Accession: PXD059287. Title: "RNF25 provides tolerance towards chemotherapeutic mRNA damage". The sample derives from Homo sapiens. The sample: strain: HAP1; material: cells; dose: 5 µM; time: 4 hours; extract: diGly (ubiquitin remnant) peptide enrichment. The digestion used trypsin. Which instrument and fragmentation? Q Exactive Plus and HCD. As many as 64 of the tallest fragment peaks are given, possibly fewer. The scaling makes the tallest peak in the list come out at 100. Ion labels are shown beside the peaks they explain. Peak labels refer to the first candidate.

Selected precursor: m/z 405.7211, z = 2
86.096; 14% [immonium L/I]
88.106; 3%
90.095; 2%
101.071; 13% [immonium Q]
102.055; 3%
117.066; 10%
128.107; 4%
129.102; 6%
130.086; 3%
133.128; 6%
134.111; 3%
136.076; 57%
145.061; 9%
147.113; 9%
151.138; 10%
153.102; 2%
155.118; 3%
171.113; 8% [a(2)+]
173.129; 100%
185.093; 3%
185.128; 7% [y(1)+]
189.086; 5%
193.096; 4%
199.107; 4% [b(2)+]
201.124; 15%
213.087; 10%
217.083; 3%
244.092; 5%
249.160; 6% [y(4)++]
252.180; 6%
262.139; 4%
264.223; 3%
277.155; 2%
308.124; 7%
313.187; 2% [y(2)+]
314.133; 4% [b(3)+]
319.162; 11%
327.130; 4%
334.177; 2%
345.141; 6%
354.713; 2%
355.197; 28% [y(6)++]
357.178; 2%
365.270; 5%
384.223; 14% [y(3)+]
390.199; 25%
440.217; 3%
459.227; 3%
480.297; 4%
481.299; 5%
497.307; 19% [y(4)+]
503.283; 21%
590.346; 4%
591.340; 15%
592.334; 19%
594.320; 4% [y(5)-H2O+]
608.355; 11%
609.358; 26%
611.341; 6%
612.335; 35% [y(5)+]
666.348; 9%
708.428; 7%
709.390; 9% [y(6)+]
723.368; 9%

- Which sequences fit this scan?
  TPDIAQR(+10)
Match probability: 99%